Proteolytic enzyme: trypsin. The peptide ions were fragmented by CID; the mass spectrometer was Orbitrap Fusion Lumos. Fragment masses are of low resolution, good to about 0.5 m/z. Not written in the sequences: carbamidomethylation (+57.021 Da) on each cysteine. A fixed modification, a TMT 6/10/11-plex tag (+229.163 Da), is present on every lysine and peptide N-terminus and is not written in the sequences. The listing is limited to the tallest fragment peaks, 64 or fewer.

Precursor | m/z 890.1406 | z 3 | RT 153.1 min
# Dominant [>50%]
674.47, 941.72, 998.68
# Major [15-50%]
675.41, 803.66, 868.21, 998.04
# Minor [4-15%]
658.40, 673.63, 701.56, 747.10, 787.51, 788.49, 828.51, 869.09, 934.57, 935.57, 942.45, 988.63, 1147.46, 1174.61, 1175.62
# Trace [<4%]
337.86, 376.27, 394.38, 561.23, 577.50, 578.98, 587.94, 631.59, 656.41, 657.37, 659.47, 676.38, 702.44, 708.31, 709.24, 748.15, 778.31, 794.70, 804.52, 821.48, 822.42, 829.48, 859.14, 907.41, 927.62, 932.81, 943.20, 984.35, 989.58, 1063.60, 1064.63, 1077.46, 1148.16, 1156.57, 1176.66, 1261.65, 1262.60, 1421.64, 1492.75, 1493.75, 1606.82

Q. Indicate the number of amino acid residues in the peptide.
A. 20 amino acid residues.

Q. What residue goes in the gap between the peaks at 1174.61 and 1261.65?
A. The residue matching the gap of 87.04 is serine (S), residue mass 87.03.

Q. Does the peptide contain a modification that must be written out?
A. Negative.

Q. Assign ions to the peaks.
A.
674.47 → y4
787.51 → y5 +I
934.57 → y6 +F
1063.60 → y7 +E
658.40 → b4
828.51 → b6 +GL
988.63 → b7 +C
1174.61 → b9 +SV
1261.65 → b10 +S
1492.75 → b12 +CA
747.10 → b12^2
803.66 → b13^2 +L
868.21 → b14^2 +E
941.72 → b15^2 +F
998.04 → b16^2 +I
657.37 → y4-NH3
859.14 → b14-H2O^2
659.47 → b4 isotope
675.41 → y4 isotope
829.48 → b6 isotope
935.57 → y6 isotope
989.58 → b7 isotope
1064.63 → y7 isotope
1175.62 → b9 isotope
1262.60 → b10 isotope
1493.75 → b12 isotope

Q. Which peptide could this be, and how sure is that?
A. LDSLGLCSVSCALEFIPNSK [99%]

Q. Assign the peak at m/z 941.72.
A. m/z 941.72 is assigned as b15^2, that is, the first 15 residues (LDSLGLCSVSCALEF), charge 2+.

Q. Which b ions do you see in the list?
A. b4, b6, b7, b9, b10, b12, b13, b14, b15 and b16.

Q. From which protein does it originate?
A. Translational activator of cytochrome c oxidase 1 (TACO1, Q9BSH4), residues 246 to 265.

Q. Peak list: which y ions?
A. y4, y5, y6 and y7.